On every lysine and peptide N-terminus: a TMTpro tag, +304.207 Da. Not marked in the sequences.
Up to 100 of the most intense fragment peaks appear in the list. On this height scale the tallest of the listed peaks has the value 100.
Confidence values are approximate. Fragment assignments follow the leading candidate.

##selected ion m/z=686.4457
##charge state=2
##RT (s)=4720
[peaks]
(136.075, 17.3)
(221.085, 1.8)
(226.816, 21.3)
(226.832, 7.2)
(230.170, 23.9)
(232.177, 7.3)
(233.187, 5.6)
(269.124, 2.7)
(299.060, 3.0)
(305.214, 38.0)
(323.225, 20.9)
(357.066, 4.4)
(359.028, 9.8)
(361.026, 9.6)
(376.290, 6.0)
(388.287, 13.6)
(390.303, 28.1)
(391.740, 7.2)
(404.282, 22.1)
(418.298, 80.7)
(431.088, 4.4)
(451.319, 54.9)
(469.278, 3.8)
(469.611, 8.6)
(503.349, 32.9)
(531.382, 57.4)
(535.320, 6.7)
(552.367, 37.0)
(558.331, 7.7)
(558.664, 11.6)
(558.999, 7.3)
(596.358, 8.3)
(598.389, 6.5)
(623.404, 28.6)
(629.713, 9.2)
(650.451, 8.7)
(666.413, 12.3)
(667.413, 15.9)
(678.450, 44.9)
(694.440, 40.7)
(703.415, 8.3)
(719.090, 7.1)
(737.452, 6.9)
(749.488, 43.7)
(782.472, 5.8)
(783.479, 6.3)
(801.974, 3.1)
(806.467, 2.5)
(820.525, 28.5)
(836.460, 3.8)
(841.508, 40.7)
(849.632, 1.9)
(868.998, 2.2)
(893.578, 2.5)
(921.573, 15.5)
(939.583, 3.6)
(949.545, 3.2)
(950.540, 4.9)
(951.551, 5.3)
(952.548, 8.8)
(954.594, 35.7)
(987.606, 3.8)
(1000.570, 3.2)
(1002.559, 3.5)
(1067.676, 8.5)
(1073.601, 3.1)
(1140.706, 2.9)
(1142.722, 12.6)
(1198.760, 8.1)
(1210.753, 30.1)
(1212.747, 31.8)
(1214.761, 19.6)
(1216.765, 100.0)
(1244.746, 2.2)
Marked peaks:
451.319	y1 +K
552.367	y2 +T
623.404	y3 +A
694.440	y4 +A
841.508	y5 +F
954.594	y6 +L
418.298	b1 +L
531.382	b2 +L
678.450	b3 +F
749.488	b4 +A
820.525	b5 +A
921.573	b6 +T
390.303	a1
650.451	a3
893.578	a6
305.214	intact tag
Proposed peptides:
1. LLFAATK	0.99
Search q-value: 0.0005
Precursor neutral mass: 1370.877 Da
Order not shown by the fragments: none

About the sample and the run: Digested with trypsin. The mass spectrometer was Orbitrap Fusion Lumos.